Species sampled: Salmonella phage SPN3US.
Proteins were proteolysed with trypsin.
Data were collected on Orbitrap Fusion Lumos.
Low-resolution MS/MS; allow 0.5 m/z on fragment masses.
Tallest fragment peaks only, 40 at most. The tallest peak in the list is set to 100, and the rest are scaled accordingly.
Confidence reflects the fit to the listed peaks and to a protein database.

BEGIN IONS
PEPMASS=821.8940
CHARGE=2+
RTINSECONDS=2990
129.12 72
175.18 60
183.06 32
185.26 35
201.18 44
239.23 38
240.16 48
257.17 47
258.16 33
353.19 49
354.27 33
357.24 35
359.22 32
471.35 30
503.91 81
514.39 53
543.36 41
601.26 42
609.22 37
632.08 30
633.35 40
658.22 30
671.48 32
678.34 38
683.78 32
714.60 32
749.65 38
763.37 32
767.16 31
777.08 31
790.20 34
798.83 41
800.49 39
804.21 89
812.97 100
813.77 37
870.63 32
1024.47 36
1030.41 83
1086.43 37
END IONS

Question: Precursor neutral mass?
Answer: It is 1641.773 Da, since (m/z − 1.00728) × 2 gives that value.

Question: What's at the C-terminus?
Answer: Lysine [K].

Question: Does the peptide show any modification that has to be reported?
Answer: No, nothing to report.

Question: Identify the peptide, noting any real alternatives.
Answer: QQLGWDSNISHETK
Chance of being right: 0.99

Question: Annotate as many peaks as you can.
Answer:
  812.97 parent-H2O^2
  1030.41 y9
  129.12 y1-H2O
  514.39 y4
  353.19 b3-NH3
  240.16 b2-NH3
  257.17 b2
  601.26 y5
  714.60 y6